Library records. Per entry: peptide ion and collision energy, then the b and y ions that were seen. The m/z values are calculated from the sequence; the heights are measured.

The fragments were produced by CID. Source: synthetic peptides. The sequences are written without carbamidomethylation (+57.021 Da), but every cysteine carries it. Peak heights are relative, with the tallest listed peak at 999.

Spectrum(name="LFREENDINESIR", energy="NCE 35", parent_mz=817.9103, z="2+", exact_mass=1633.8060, mz=np.array([261.160, 288.203, 366.206, 375.235, 395.198, 417.261, 480.741, 504.278, 509.254, 545.262, 546.303, 566.275, 618.321, 630.796, 674.312, 675.346, 687.834, 730.854, 731.405, 761.368, 789.389, 846.432, 904.416, 960.474, 1017.500, 1089.517, 1131.543, 1218.560, 1260.585, 1347.618, 1460.702]), intensity=np.array([9, 25, 4, 143, 1, 36, 1, 36, 7, 14, 41, 14, 92, 24, 11, 180, 98, 22, 999, 75, 68, 56, 952, 237, 106, 107, 60, 184, 207, 56, 97]), assignment=["b2", "y2", "y6(2+)", "y3", "b6(2+)", "b3", "y8(2+)", "y4", "b8(2+)", "y9(2+)", "b4", "b9(2+)", "y5", "b10(2+)", "b11(2+)", "b5", "y11(2+)", "b12(2+)", "y6", "y12(2+)", "b6", "y7", "b7", "y8", "b8", "y9", "b9", "y10", "b10", "b11", "b12"])

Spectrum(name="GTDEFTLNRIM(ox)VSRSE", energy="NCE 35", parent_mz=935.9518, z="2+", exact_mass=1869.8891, mz=np.array([274.103, 391.194, 403.146, 478.226, 497.261, 550.214, 554.282, 574.291, 577.294, 610.824, 647.808, 651.262, 661.348, 697.343, 724.329, 734.882, 740.859, 764.346, 799.404, 818.909, 837.413, 856.917, 862.425, 878.389, 993.515, 1034.490, 1107.557, 1147.574, 1220.642, 1294.610, 1321.689, 1393.678, 1468.758, 1480.710, 1723.843]), intensity=np.array([1, 21, 17, 60, 10, 10, 12, 2, 53, 11, 8, 11, 49, 16, 38, 295, 17, 18, 999, 155, 50, 82, 136, 43, 12, 79, 10, 81, 7, 45, 5, 38, 2, 14, 1]), assignment=["b3", "y3", "b4", "y4", "y8(2+)", "b5", "y9(2+)", "b10(2+)", "y5", "y10(2+)", "b11(2+)", "b6", "y11(2+)", "b12(2+)", "y6", "y12(2+)", "b13(2+)", "b7", "y13(2+)", "b14(2+)", "y7", "y14(2+)", "b15(2+)", "b8", "y8", "b9", "y9", "b10", "y10", "b11", "y11", "b12", "y12", "b13", "b15"])

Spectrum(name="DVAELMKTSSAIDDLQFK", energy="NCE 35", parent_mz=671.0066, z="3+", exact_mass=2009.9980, mz=np.array([211.624, 215.103, 268.166, 286.140, 294.181, 383.193, 394.205, 415.182, 422.240, 439.735, 475.253, 488.244, 518.769, 528.266, 531.760, 535.324, 562.285, 567.279, 623.821, 650.351, 659.307, 676.856, 738.848, 742.377, 765.378, 787.402, 795.390, 798.919, 859.419, 863.440, 878.462, 888.450, 898.959, 932.953, 948.493, 949.499, 975.482, 1036.531, 1062.514, 1123.563, 1133.551, 1224.611, 1246.635, 1361.662, 1476.689, 1483.746, 1589.773]), intensity=np.array([12, 75, 12, 43, 128, 33, 17, 96, 167, 270, 74, 29, 81, 108, 52, 121, 100, 372, 521, 308, 695, 8, 130, 298, 999, 97, 127, 155, 290, 222, 489, 55, 917, 292, 21, 115, 98, 72, 65, 5, 280, 4, 27, 4, 4, 3, 3]), assignment=["y3(2+)", "b2", "y4(2+)", "b3", "y2", "y6(2+)", "b7(2+)", "b4", "y3", "y7(2+)", "y8(2+)", "b9(2+)", "y9(2+)", "b5", "b10(2+)", "y4", "y10(2+)", "b11(2+)", "b12(2+)", "y5", "b6", "y12(2+)", "b14(2+)", "y13(2+)", "y6", "b7", "b15(2+)", "y14(2+)", "b16(2+)", "y15(2+)", "y7", "b8", "y16(2+)", "b17(2+)", "y17(2+)", "y8", "b9", "y9", "b10", "y10", "b11", "y11", "b12", "b13", "b14", "y13", "b15"])

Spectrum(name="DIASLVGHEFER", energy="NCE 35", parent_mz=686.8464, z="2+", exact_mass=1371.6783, mz=np.array([229.118, 300.155, 304.162, 387.187, 397.214, 437.214, 451.230, 493.756, 500.271, 535.269, 537.272, 572.791, 580.273, 599.340, 629.333, 656.361, 717.331, 774.353, 793.420, 873.421, 922.463, 986.505, 1069.531, 1073.537, 1144.575, 1198.574]), intensity=np.array([100, 56, 10, 117, 36, 46, 128, 63, 62, 9, 217, 442, 134, 71, 205, 70, 235, 999, 53, 550, 56, 122, 19, 96, 74, 75]), assignment=["b2", "b3", "y2", "b4", "b8(2+)", "y7(2+)", "y3", "y8(2+)", "b5", "b10(2+)", "y9(2+)", "y10(2+)", "y4", "b6", "y11(2+)", "b7", "y5", "y6", "b8", "y7", "b9", "y8", "b10", "y9", "y10", "b11"])

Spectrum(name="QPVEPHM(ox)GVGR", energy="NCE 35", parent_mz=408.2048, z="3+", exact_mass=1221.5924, mz=np.array([166.108, 175.119, 226.119, 232.140, 268.136, 331.209, 336.666, 385.192, 388.230, 418.192, 449.714, 454.230, 496.237, 499.248, 524.748, 535.266, 547.774, 551.282, 672.325, 688.341, 769.377, 835.377, 898.420]), intensity=np.array([1, 1, 3, 1, 5, 2, 23, 999, 10, 1, 119, 10, 3, 27, 2, 6, 5, 1, 1, 1, 1, 1, 1]), assignment=["y3(2+)", "y1", "b2", "y2", "y5(2+)", "y3", "y6(2+)", "y7(2+)", "y4", "b7(2+)", "y8(2+)", "b4", "b9(2+)", "y9(2+)", "b10(2+)", "y5", "y10(2+)", "b5", "y6", "b6", "y7", "b7", "y8"])

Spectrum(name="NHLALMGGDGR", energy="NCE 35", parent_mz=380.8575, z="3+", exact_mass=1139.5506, mz=np.array([174.087, 175.119, 183.100, 202.598, 231.109, 232.140, 252.109, 275.161, 296.629, 340.681, 347.167, 353.171, 365.193, 369.192, 388.690, 397.703, 404.189, 436.230, 445.232, 455.216, 461.210, 513.761, 549.314, 592.251, 680.355, 705.335, 737.376, 794.398]), intensity=np.array([3, 5, 2, 24, 336, 60, 9, 22, 422, 515, 106, 46, 13, 355, 3, 49, 228, 70, 15, 99, 999, 20, 650, 64, 177, 1, 10, 1]), assignment=["y3(2+)", "y1", "b3(2+)", "y4(2+)", "y5(2+)", "y2", "b2", "b5(2+)", "y6(2+)", "b6(2+)", "y3", "y7(2+)", "b3", "b7(2+)", "y8(2+)", "b8(2+)", "y4", "b4", "y9(2+)", "b9(2+)", "y5", "y10(2+)", "b5", "y6", "b6", "y7", "b7", "b8"])

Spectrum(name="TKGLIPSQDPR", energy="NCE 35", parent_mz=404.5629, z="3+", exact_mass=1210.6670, mz=np.array([136.589, 175.119, 194.103, 200.631, 230.150, 257.173, 258.132, 272.172, 287.171, 305.700, 349.216, 350.175, 387.199, 400.255, 406.717, 413.245, 470.759, 491.769, 513.340, 515.257, 519.285, 602.289, 610.392, 697.424, 699.342]), intensity=np.array([8, 13, 2, 2, 40, 28, 21, 999, 3, 30, 51, 318, 95, 39, 1, 17, 234, 11, 417, 71, 7, 25, 1, 6, 28]), assignment=["y2(2+)", "y1", "y3(2+)", "b4(2+)", "b2", "b5(2+)", "y4(2+)", "y2", "b3", "b6(2+)", "b7(2+)", "y6(2+)", "y3", "b4", "y7(2+)", "b8(2+)", "b9(2+)", "y9(2+)", "b5", "y4", "b10(2+)", "y5", "b6", "b7", "y6"])

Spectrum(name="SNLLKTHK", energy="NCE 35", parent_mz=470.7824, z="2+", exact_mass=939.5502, mz=np.array([147.113, 202.082, 257.161, 284.172, 315.166, 329.200, 370.245, 385.219, 397.730, 427.266, 428.250, 513.314, 556.345, 626.398, 657.393, 739.482, 794.452, 853.525]), intensity=np.array([250, 919, 47, 169, 933, 4, 411, 603, 170, 252, 398, 614, 65, 996, 183, 600, 999, 4]), assignment=["y1", "b2", "y4(2+)", "y2", "b3", "b6(2+)", "y6(2+)", "y3", "b7(2+)", "y7(2+)", "b4", "y4", "b5", "y5", "b6", "y6", "b7", "y7"])

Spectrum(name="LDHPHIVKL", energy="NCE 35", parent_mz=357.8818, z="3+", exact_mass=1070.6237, mz=np.array([132.102, 180.136, 229.118, 232.119, 236.678, 260.197, 300.648, 305.208, 353.734, 359.265, 366.177, 406.724, 422.264, 470.772, 472.349, 479.777, 600.289, 609.408, 706.461, 713.373, 812.441]), intensity=np.array([76, 1, 122, 1, 59, 49, 73, 44, 5, 10, 144, 13, 499, 753, 106, 999, 38, 41, 53, 9, 14]), assignment=["y1", "y3(2+)", "b2", "b4(2+)", "y4(2+)", "y2", "b5(2+)", "y5(2+)", "y6(2+)", "y3", "b3", "b7(2+)", "y7(2+)", "b8(2+)", "y4", "y8(2+)", "b5", "y5", "y6", "b6", "b7"])

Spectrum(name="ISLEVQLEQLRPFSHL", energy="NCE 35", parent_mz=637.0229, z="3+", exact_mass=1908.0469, mz=np.array([201.123, 252.134, 269.161, 300.661, 314.207, 356.193, 378.711, 435.253, 443.250, 499.283, 503.261, 542.318, 563.804, 600.314, 620.346, 655.377, 670.377, 684.375, 733.909, 756.415, 777.438, 783.461, 798.431, 820.954, 869.499, 912.504, 997.558, 1040.562, 1126.600, 1153.646, 1239.684, 1309.747, 1367.743, 1466.811]), intensity=np.array([57, 1, 7, 4, 15, 9, 22, 37, 85, 137, 3, 67, 185, 154, 289, 92, 39, 638, 999, 19, 5, 45, 899, 3, 7, 30, 10, 9, 7, 8, 3, 1, 1, 1]), assignment=["b2", "y4(2+)", "y2", "y5(2+)", "b3", "y3", "y6(2+)", "y7(2+)", "b4", "y8(2+)", "y4", "b5", "y9(2+)", "y5", "y10(2+)", "b11(2+)", "b6", "y11(2+)", "y12(2+)", "y6", "b13(2+)", "b7", "y13(2+)", "b14(2+)", "y7", "b8", "y8", "b9", "y9", "b10", "y10", "b11", "y11", "y12"])

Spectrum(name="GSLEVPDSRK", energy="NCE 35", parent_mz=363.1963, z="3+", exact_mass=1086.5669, mz=np.array([145.061, 147.113, 152.111, 195.627, 253.140, 258.145, 301.666, 303.214, 351.201, 387.187, 390.246, 415.722, 471.238, 472.264, 486.256, 505.273, 515.780, 583.309, 602.326, 698.336, 701.394]), intensity=np.array([71, 4, 1, 80, 1, 14, 30, 2, 168, 13, 6, 439, 6, 999, 7, 8, 4, 1, 16, 1, 2]), assignment=["b2", "y1", "y2(2+)", "y3(2+)", "y4(2+)", "b3", "y5(2+)", "y2", "y6(2+)", "b4", "y3", "y7(2+)", "b9(2+)", "y8(2+)", "b5", "y4", "y9(2+)", "b6", "y5", "b7", "y6"])

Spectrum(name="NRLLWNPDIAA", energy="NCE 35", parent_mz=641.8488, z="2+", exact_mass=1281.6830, mz=np.array([271.151, 274.176, 342.203, 384.235, 389.203, 399.224, 447.751, 486.256, 497.319, 505.264, 561.806, 584.827, 597.325, 600.299, 683.399, 786.378, 797.442, 894.494, 899.462, 1009.521, 1012.546, 1122.605, 1193.643]), intensity=np.array([17, 8, 2, 14, 10, 1, 7, 257, 90, 90, 799, 8, 999, 181, 228, 55, 333, 4, 9, 87, 23, 131, 1]), assignment=["b2", "y3", "b5(2+)", "b3", "y4", "b6(2+)", "b7(2+)", "y5", "b4", "b8(2+)", "b9(2+)", "y10(2+)", "b10(2+)", "y6", "b5", "y7", "b6", "b7", "y8", "b8", "y9", "b9", "b10"])

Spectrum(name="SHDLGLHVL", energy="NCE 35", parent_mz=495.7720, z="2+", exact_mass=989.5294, mz=np.array([225.098, 227.108, 231.170, 241.160, 312.161, 326.213, 340.125, 368.229, 380.690, 430.225, 452.256, 453.209, 481.313, 510.231, 538.335, 623.315, 651.419, 760.374, 766.446, 859.442, 903.505]), intensity=np.array([223, 1, 67, 1, 1, 1, 91, 70, 999, 975, 103, 62, 26, 15, 79, 130, 94, 153, 281, 28, 1]), assignment=["b2", "b4(2+)", "y2", "y4(2+)", "b6(2+)", "y6(2+)", "b3", "y3", "b7(2+)", "b8(2+)", "y8(2+)", "b4", "y4", "b5", "y5", "b6", "y6", "b7", "y7", "b8", "y8"])